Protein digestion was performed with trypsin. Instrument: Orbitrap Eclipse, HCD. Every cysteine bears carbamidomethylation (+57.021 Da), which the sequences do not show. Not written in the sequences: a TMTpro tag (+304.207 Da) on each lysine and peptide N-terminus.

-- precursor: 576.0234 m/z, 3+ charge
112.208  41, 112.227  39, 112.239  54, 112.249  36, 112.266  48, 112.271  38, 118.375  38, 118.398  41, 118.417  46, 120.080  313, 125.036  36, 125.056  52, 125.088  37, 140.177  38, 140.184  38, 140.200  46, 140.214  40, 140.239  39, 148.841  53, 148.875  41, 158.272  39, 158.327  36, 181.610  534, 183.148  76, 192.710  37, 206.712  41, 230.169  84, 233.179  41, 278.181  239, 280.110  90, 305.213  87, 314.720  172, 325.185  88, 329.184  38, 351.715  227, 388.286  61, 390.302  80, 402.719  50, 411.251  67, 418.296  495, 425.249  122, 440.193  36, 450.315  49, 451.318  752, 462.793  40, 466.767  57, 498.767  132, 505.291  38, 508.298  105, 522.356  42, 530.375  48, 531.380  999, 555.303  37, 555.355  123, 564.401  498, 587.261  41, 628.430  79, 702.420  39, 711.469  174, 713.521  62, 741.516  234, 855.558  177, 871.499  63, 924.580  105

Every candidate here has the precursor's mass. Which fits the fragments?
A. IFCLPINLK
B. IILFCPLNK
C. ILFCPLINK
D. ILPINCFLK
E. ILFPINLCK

Candidate D.

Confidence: confident
Peak labels:
- 120.080: imm. F
- 305.213: cleaved tag
- 325.185: internal PIN
- 390.302: a1
- 418.296: b1
- 451.318: y1
- 531.380: b2
- 564.401: y2
- 628.430: b3
- 711.469: y3
- 713.521: a4
- 741.516: b4
- 855.558: b5
- 871.499: y4